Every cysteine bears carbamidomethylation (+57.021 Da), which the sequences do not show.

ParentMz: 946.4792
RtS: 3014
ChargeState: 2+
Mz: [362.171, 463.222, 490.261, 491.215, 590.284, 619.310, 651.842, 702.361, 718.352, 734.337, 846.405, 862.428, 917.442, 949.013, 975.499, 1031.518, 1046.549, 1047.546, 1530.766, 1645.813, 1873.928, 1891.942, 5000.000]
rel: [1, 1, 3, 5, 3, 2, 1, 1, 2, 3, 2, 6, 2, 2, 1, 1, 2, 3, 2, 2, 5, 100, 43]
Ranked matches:
1. VFDEVQQAIKDEQQSK, 99%
Molecular formula: C81H130N22O30
Theoretical neutral mass: 1890.9323 Da
Matched intensity: 72%
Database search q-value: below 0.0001
Annotation: [(362.171, "b3"), (463.222, "a4"), (490.261, "y4"), (491.215, "b4"), (590.284, "b5"), (619.310, "y5"), (651.842, "y11^2+"), (718.352, "b6"), (734.337, "y6"), (846.405, "b7"), (862.428, "y7"), (917.442, "b8"), (975.499, "y8"), (1046.549, "y9"), (1530.766, "b13"), (1645.813, "y14"), (1891.942, "precursor")]

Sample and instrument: This sample is of Adineta vaga origin. Sample conditions: material: whole animal soluble protein extract. The enzyme used for digestion was trypsin. Spectrometer: timsTOF Pro.